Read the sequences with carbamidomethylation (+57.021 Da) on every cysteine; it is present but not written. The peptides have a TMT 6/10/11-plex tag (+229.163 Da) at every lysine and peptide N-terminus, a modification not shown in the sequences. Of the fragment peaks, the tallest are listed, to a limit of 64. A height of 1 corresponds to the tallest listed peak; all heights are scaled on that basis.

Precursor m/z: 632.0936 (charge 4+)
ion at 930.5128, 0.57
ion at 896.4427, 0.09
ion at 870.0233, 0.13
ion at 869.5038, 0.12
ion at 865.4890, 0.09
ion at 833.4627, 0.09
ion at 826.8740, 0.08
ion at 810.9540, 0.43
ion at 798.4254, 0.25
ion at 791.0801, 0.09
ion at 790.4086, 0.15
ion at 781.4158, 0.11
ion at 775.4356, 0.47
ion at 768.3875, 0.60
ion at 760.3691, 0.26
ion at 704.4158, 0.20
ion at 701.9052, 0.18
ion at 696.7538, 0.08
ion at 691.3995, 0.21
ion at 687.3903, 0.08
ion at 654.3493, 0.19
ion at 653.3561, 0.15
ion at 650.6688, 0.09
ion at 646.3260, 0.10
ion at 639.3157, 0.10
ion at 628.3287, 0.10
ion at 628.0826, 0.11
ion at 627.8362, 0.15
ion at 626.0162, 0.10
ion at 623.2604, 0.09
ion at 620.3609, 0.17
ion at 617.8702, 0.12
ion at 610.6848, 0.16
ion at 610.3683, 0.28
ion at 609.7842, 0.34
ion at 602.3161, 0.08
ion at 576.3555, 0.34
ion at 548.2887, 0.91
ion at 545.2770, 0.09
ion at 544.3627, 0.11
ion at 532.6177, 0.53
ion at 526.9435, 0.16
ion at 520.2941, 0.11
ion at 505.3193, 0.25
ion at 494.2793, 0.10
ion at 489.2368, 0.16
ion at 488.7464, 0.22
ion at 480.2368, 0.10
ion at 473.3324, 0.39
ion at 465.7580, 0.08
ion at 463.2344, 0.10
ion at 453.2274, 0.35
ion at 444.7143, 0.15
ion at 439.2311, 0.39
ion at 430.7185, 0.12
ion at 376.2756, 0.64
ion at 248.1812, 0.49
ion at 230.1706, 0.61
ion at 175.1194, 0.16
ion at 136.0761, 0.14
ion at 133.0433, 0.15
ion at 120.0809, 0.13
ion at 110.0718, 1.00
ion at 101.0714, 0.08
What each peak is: 101.07 imm. Q, 110.07 imm. H, 120.08 imm. F, 136.08 imm. Y, 230.17 tag ion, 376.28 y1, 444.71 b5-NH3++, 453.23 b5++, 465.76 y6++, 480.24 b6-NH3++, 488.75 b6++, 494.28 b8+++, 505.32 y2, 532.62 b9+++, 576.36 y3, 620.36 int. FKD, 627.84 p-NH3++++, 628.08 p-NH3++++ isotope, 628.33 p-NH3++++ 2nd isotope, 650.67 b12+++, 654.35 b3, 687.39 y4-NH3, 691.40 int. AFKD, 701.91 y8++, 704.42 y4, 768.39 b4, 775.44 y9++, 798.43 b9++, 810.95 y10++, 833.46 y5, 930.51 y6
Possible identities:
1. FYNNHAFKDPEQAEK (99%)
Molecular formula: C107[13C]12H176N25[15N]3O32
Matched intensity: 59%
Bond coverage: 12 of 14
Protein: Sperm surface protein Sp17 (Spa17, A6KRK5)
Residues: 68-82
Precursor neutral mass: 2524.345 Da
Stretches of unproven order: F1-N3

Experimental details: Species sampled: Rattus norvegicus. Recorded for this sample: material: adenohypophysis; multiplexed conditions: negative control and GnRH (gonadorelin) treated. Protease used: trypsin. Measured on Q Exactive HF (HCD).